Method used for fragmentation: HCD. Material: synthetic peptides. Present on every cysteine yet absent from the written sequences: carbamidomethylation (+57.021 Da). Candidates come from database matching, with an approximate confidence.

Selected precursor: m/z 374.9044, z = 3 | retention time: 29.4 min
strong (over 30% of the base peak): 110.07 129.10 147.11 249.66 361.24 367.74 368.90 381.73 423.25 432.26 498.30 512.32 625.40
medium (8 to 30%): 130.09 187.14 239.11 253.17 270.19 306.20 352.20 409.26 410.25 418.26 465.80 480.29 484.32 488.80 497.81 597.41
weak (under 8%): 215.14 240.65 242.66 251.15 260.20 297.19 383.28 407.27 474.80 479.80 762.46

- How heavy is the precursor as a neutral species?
  First m/z − 1.00728, then × 3: 1121.691 Da.

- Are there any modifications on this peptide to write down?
  No, there is none to report.

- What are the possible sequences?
  1. LRLEIHTIK (0.99)

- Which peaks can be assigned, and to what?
  147.11 = y1 +K | 260.20 = y2 +I | 361.24 = y3 +T | 498.30 = y4 +H | 249.66 = y4^2 | 306.20 = y5^2 +I | 270.19 = b2 +LR | 383.28 = b3 +L | 512.32 = b4 +E | 625.40 = b5 +I | 762.46 = b6 +H | 381.73 = b6^2 | 432.26 = b7^2 +T | 488.80 = b8^2 +I | 129.10 = y1-H2O | 130.09 = y1-NH3 | 480.29 = y4-H2O | 240.65 = y4-H2O^2 | 297.19 = y5-H2O^2 | 253.17 = b2-NH3 | 423.25 = b7-H2O^2 | 479.80 = b8-H2O^2 | 484.32 = a4 | 597.41 = a5 | 368.90 = precursor-H2O^3 | 187.14 = internal TI-CO | 215.14 = internal TI | 239.11 = internal HT | 251.15 = internal IH | 352.20 = internal IHT | 110.07 = immonium H

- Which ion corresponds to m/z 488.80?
  The peak at m/z 488.80 belongs to b8^2, i.e. the first 8 residues (LRLEIHTI), charge 2+.